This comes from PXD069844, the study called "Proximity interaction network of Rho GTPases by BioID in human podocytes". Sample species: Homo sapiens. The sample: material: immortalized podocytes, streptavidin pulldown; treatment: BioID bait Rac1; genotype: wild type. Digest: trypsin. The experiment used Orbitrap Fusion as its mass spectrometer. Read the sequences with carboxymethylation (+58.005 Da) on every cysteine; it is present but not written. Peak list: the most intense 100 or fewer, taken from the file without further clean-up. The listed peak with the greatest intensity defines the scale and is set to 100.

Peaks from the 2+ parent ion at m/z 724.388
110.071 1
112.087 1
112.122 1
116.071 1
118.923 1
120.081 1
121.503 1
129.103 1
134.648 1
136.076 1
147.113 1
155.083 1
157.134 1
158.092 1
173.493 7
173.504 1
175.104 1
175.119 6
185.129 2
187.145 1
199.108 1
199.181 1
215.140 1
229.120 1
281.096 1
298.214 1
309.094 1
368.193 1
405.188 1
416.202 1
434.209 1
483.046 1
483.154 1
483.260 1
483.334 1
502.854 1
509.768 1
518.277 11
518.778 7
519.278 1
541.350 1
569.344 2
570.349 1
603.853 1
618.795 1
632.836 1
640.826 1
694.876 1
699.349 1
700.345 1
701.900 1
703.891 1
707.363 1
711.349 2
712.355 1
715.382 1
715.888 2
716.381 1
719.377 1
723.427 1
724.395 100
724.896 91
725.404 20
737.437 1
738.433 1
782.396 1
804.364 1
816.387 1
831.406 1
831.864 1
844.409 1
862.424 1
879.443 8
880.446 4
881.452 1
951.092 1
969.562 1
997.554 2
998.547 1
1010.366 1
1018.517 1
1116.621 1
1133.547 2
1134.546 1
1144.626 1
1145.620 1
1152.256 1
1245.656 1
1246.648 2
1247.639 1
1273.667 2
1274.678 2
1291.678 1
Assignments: 112.09 R-17 immonium, 120.08 F immonium, 136.08 Y immonium, 157.13 a2, 158.09 y1-17, 175.12 y1, 185.13 b2, 229.12 int ID, 298.21 b3, 434.21 y3-17, 509.77 y8-17^2, 518.28 y8^2, 518.78 y8^2 M+1, 519.28 y8^2 M+2, 541.35 a5, 569.34 b5, 570.35 b5 M+1, 711.35 y5, 712.36 y5 M+1, 715.38 precursor-18^2, 715.89 precursor-17^2, 724.40 precursor^2, 724.90 precursor^2 M+1, 725.40 precursor^2 M+2, 737.44 b7, 782.40 y6, 862.42 y7-17, 879.44 y7, 880.45 y7 M+1, 881.45 y7 M+2, 969.56 a9, 997.55 b9, 1018.52 y8-17, 1116.62 a10, 1133.55 y9-17, 1134.55 y9-17 M+1, 1144.63 b10, 1145.62 b10 M+1, 1245.66 y10-18, 1246.65 y10-17, 1273.67 b11, 1274.68 b11 M+1
Top hit: ALIDRPAPYFER (0.99)
Modified residues: none | Elemental formula: C67H102N18O18 | Theoretical neutral mass: 1446.7619 Da | Explained intensity: 90% | Source protein: Band 4.1-like protein 3 (EPB41L3, Q9Y2J2) | Protein positions: 421-432 | Order not fixed by the main ion series: A1-L2, P8-Y9